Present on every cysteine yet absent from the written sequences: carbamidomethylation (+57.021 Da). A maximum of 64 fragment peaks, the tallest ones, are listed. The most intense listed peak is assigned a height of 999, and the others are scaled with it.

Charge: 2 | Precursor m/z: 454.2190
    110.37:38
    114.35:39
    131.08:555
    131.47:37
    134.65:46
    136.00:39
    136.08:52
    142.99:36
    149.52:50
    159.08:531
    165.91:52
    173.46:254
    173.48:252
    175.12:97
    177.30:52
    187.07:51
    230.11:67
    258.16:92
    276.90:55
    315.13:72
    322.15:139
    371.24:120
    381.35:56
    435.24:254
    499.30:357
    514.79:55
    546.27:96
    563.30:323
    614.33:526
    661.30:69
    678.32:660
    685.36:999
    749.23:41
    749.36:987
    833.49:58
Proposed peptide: SAADQLM[+15.9949]R
Probability correct: 0.99
Modifications: oxidation on M7; Formula: C35H62N12O14S; Precursor mass error: +0.6 ppm; Share of listed intensity explained: 82%; Bond coverage: 6 of 7; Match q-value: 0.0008; Protein: Dihydroorotate dehydrogenase (quinone), mitochondrial (ura3, B6JXQ5); Position in protein: 7-14; Taxon: Schizosaccharomyces japonicus; Order not fixed by the main ion series: S1-A2
Assigned peaks: 131.08: a2, 159.08: b2, 175.12: y1, 230.11: b3, 258.16: y2-CH4SO, 315.13: internal ADQ, 322.15: y2, 371.24: y3-CH4SO, 435.24: y3, 499.30: y4-CH4SO, 546.27: y4-NH3, 563.30: y4, 614.33: y5-CH4SO, 661.30: y5-NH3, 678.32: y5, 685.36: y6-CH4SO, 749.36: y6

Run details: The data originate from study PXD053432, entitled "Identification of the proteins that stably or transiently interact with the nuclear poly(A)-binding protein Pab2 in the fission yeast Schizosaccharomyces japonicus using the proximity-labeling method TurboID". The sample analysed here came from Schizosaccharomyces japonicus. Recorded for this sample: material: vegetative cells; genotype: parental strain (untagged); treatment: no bait (parental control); extract: streptavidin enrichment of biotinylated proteins. The protease here was trypsin. For these measurements the instrument was Orbitrap Fusion and fragmentation was done by HCD.